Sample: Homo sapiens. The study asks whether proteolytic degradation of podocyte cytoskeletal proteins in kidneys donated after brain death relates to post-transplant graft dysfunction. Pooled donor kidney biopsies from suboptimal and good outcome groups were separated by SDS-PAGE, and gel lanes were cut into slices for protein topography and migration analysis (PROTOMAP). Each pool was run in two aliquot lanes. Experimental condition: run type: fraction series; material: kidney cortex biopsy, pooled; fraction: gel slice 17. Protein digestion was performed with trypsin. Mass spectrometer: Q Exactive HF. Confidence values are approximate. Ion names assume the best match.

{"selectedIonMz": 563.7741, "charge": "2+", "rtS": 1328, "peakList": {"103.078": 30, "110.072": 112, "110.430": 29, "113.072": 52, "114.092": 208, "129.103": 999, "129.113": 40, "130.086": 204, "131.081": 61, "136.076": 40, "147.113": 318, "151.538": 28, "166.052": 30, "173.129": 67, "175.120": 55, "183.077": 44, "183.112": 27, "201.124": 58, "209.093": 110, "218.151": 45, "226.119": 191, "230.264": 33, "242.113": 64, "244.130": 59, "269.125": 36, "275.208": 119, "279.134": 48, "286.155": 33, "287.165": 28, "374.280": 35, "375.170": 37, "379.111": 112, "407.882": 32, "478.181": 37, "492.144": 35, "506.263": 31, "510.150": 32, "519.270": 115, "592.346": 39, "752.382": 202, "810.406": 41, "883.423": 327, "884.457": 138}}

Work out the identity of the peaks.
129.103 y1-H2O+, 130.086 y1-NH3+, 147.113 y1+, 226.119 b2-H2O+, 244.130 b2+, 275.208 y2+, 374.280 y3+, 375.170 b3+, 379.111 internal MC[+57.0215]S, 478.181 internal C[+57.0215]SMV, 506.263 y8++, 510.150 internal MC[+57.0215]SM, 592.346 y5+, 752.382 y6+, 883.423 y7+

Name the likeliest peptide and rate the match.
DKMC[+57.0215]SMVKK, 99%

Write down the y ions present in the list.
y1, y2, y3, y5, y6, y7 and y8.

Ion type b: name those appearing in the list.
b2 and b3.

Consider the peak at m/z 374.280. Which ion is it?
That peak, m/z 374.280, is y3+: the last 3 residues (VKK), charge 1+.

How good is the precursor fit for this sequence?
Using the theoretical m/z of 563.7745, one obtains an error of -0.7 ppm.